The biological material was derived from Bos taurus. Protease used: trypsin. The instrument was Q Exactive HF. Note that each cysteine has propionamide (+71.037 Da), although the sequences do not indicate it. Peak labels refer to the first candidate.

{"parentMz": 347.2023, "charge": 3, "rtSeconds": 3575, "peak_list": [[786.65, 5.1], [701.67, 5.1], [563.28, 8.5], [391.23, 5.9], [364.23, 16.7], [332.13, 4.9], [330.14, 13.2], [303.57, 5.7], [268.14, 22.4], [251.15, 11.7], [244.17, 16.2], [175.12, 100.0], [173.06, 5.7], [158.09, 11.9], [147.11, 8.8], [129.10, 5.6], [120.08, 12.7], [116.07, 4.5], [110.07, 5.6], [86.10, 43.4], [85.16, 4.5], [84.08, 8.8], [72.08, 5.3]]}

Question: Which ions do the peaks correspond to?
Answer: 86.10 (imm L/I) | 364.23 (b3) | 244.17 (y2) | 120.08 (imm F) | 251.15 (b2) | 147.11 (y1) | 84.08 (imm K-NH3) | 563.28 (y5) | 391.23 (y3) | 129.10 (y1-H2O) | 110.07 (imm H)

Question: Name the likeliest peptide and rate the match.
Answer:
* HLLLGDFPK 99%

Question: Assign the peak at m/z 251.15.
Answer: The ion b2 accounts for m/z 251.15: the first 2 residues (HL), charge 1+.

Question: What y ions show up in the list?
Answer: y1, y2, y3 and y5.

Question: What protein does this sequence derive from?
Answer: Lysocardiolipin acyltransferase 1 (LCLAT1, A0AAA9T5S7), residues 251 to 259.